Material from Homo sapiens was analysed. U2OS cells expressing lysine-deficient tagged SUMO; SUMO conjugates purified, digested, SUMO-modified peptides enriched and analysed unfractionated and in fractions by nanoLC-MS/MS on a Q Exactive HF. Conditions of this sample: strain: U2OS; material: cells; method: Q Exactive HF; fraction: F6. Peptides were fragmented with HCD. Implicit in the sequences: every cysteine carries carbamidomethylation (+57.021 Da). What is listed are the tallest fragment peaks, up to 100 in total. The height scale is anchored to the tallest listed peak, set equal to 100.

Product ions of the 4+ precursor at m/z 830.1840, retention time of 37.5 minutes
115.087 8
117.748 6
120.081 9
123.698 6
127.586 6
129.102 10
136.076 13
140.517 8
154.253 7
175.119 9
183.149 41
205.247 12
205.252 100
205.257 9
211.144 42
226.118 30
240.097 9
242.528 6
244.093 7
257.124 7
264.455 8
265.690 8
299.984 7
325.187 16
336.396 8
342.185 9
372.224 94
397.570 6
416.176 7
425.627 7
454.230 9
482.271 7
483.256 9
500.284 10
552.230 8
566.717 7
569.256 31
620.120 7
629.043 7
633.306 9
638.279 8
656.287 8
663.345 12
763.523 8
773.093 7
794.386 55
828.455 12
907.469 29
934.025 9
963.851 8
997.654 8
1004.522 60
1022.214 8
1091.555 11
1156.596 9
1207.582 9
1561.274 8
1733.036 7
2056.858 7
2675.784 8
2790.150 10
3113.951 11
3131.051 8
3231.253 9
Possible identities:
- [Carbamyl]-QTARKRFVQKCVLPLNEDSPLMYQPQK - 90%
Modifications: carbamylation on the N-terminus
Formula: C145H237N43O42S2
Calculated mass: 3316.7173 Da
Matched intensity: 42%
Species: Homo sapiens
Observed mass: 3316.707 Da
What each peak is:
| m/z | ion |
|---|---|
| 120.081 | Imm-F |
| 129.102 | y1-H2O |
| 136.076 | Imm-Y |
| 325.187 | int PLN |
| 342.185 | int PLM |
| 372.224 | y3 |
| 454.230 | int PLNE |
| 482.271 | y4-H2O |
| 483.256 | y4-NH3 |
| 500.284 | y4 |
| 569.256 | int PLNED |
| 633.306 | int PLMYQ |
| 656.287 | int PLNEDS |
| 663.345 | y5 |
| 794.386 | y6 |
| 907.469 | y7 |
| 1004.522 | y8 |
| 1091.555 | y9 |